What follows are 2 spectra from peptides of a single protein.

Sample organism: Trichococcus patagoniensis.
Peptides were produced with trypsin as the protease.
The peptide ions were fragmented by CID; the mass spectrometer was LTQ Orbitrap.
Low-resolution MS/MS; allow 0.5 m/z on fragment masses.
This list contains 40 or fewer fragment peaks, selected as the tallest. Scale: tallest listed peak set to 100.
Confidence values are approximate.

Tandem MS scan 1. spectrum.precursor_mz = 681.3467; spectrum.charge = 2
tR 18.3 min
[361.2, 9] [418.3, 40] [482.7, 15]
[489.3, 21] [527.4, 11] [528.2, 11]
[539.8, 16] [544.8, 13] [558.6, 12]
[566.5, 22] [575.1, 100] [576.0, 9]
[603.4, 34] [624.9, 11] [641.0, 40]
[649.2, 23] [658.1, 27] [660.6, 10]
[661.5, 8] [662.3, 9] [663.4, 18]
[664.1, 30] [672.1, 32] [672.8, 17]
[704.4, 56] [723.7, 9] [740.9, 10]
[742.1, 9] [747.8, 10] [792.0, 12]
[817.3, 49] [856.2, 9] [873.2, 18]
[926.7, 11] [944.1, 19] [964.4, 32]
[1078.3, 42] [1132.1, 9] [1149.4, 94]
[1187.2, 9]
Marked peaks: 361.2 -> y3 | 418.3 -> y4 | 482.7 -> y9++ | 489.3 -> y5 | 528.2 -> b5-NH3 | 539.8 -> y10++ | 575.1 -> y11++ | 603.4 -> y6 | 624.9 -> y12++ | 658.1 -> b6 | 672.1 -> prec-H2O++ | 704.4 -> y7 | 817.3 -> y8 | 856.2 -> b8-NH3 | 873.2 -> b8 | 964.4 -> y9 | 1078.3 -> y10 | 1149.4 -> y11
Putative peptide: LVANM(ox)ITNAGADR, secure, 99%

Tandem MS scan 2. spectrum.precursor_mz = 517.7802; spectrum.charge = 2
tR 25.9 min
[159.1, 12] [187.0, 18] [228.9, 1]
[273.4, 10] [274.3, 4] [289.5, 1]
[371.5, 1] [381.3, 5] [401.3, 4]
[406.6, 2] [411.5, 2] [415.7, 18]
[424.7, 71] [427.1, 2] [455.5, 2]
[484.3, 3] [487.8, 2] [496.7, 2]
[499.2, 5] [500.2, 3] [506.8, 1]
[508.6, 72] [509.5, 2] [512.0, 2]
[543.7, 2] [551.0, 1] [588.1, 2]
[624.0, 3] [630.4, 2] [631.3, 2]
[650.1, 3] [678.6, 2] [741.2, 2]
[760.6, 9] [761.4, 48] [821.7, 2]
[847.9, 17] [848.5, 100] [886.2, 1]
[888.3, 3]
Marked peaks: 159.1 -> a2 | 187.0 -> b2 | 381.3 -> y6++ | 415.7 -> y7-H2O++ | 424.7 -> y7++ | 484.3 -> b5 | 508.6 -> prec-H2O++ | 741.2 -> b7-H2O | 761.4 -> y6 | 848.5 -> y7 | 888.3 -> b8
Putative peptide: SVSPLFQEK, secure, 99%

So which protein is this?
Ribose-phosphate pyrophosphokinase (prs, A0A2T5IPA8).

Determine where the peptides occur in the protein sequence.
LVANMITNAGADR (117-129), SVSPLFQEK (313-321).

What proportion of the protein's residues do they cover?
The peptides include 22 of the 326 residues of the protein (7%).